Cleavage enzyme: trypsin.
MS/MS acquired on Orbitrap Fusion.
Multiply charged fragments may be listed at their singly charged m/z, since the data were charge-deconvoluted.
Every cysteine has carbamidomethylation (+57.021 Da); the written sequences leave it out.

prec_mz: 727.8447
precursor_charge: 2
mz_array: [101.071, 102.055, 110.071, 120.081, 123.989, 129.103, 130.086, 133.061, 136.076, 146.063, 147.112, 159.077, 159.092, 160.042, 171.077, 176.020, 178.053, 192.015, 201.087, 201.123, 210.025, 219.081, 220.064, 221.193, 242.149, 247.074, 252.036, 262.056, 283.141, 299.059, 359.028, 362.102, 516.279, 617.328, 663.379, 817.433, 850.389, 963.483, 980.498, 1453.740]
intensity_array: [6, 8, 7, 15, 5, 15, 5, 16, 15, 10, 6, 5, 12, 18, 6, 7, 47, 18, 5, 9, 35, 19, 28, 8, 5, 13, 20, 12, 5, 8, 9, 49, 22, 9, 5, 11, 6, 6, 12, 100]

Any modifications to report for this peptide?
Nope.

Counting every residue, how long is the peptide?
Its length is 13 residues.

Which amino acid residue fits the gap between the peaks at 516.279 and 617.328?
The spacing comes out at 101.049. That corresponds to threonine (T), residue mass 101.048.

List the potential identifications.
1. DMDIYSLTPANSK, firm

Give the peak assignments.
m/z 129.103: y1-H2O
m/z 130.086: y1-NH3
m/z 136.076: Imm-Y
m/z 147.112: y1
m/z 219.081: a2
m/z 247.074: b2
m/z 283.141: int PAN
m/z 362.102: b3
m/z 516.279: y5
m/z 617.328: y6
m/z 817.433: y8
m/z 963.483: y9-NH3
m/z 980.498: y9

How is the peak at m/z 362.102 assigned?
Ion: b3. m/z: 362.102. Corresponds to the first 3 residues (DMD), charge 1+.

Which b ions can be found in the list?
b2 and b3.

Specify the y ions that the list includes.
y1, y5, y6, y8 and y9.